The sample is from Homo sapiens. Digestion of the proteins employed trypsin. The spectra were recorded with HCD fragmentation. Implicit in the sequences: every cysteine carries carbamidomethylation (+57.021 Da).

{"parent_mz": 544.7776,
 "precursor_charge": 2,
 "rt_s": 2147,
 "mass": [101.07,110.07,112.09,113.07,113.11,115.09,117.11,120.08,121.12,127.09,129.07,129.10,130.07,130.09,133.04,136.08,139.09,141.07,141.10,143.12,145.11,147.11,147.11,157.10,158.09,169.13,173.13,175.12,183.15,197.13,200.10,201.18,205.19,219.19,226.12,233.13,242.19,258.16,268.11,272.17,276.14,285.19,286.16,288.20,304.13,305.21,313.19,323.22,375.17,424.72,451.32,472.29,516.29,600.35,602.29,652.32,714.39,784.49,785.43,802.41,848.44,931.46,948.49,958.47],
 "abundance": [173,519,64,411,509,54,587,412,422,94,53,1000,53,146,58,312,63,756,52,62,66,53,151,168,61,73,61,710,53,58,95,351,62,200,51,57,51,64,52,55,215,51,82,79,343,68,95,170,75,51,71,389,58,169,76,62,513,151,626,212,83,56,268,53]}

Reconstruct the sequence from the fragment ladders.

The uncharged mass of the precursor at m/z 544.7776 (2+) is 1087.541 Da.

y-ion ladder, read starting at the C-terminus, from H2O plus a proton (19.018):
y1 175.12: +156.10 = R
y(n) 472.29: +297.17 = a stretch of undetermined residues
y(n) 600.35: +128.06 = Q
y(n) 714.39: +114.04 = N
y(n) 785.43: +71.04 = A
y(n) 948.49: +163.06 = Y
What is left from the last y ion to MH+: 140.06 = P with the terminal +43.01

Take a proton (1.007) as the start and read the b series from the N-terminus:
b1 141.07: +140.06 = P with the terminal +43.01
b2 304.13: +163.06 = Y
b3 375.17: +71.04 = A

What the steps support is [Carbamyl]-PYANQ[297.17]R; they leave the rest open.

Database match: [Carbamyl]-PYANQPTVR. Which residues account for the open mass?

PTV accounts for the 297.17 gap (calc. 297.169).
Whole peptide: calculated 1087.541 Da, measured 1087.541.

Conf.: 99%
Fragment annotation:
141.07,b1
175.12,y1
785.43,y7
714.39,y6
113.07,a1
472.29,y4
304.13,b2
136.08,Y immonium
948.49,y8
276.14,a2
101.07,Q immonium
600.35,y5
375.17,b3
112.09,R-NH3 immonium
158.09,y1-NH3
931.46,y8-NH3